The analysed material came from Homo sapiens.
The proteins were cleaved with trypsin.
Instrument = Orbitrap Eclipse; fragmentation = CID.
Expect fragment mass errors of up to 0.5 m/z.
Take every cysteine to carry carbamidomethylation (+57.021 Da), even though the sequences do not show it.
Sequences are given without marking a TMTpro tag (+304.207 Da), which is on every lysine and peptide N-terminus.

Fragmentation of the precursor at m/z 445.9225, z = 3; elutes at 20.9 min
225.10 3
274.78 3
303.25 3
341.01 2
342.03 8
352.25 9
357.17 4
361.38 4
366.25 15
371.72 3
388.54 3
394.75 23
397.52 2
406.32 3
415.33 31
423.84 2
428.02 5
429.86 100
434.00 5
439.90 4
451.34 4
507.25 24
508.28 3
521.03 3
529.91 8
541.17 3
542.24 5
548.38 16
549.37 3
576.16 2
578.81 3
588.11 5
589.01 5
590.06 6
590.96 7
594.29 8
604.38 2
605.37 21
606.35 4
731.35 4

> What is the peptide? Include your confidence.
- SDSHGPK (prob. 0.99)

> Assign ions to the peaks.
451.34 -> y1 +K, 548.38 -> y2 +P, 605.37 -> y3 +G, 371.72 -> y4²⁺ +H, 415.33 -> y5²⁺ +S, 507.25 -> b2 +SD, 594.29 -> b3 +S, 731.35 -> b4 +H, 366.25 -> b4²⁺, 394.75 -> b5²⁺ +G, 508.28 -> b2 M+1, 549.37 -> y2 M+1, 606.35 -> y3 M+1